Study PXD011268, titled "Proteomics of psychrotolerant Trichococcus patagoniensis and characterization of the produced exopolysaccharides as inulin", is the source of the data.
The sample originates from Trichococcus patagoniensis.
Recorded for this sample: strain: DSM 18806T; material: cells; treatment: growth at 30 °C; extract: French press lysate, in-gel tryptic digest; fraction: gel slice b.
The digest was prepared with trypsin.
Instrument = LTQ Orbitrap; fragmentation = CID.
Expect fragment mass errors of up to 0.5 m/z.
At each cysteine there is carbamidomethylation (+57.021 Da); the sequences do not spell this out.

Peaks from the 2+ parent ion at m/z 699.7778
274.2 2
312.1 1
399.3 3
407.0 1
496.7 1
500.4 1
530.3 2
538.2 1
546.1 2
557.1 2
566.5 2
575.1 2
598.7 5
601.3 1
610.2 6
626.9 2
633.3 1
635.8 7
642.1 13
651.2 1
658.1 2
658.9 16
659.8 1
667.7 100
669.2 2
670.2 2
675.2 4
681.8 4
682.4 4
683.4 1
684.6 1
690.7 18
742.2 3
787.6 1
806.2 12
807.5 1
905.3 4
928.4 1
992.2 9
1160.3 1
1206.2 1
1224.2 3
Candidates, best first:
1. DSGM[Oxidation]SVMEM[Oxidation]SHR (favoured, 75%)
2. DSGM[Oxidation]SVM[Oxidation]EMSHR (outside chance, 25%)
Protein match: Phosphoserine aminotransferase (serC, A0A2T5IN74)
Identified fragments (top candidate): y3 = 399.3, y4 = 546.1, b6-H2O = 575.1, y10 2+ = 598.7, y11 2+ = 642.1, y5 = 675.2, prec-H2O 2+ = 690.7, y6 = 806.2, y7 = 905.3, y8 = 992.2, b11 = 1224.2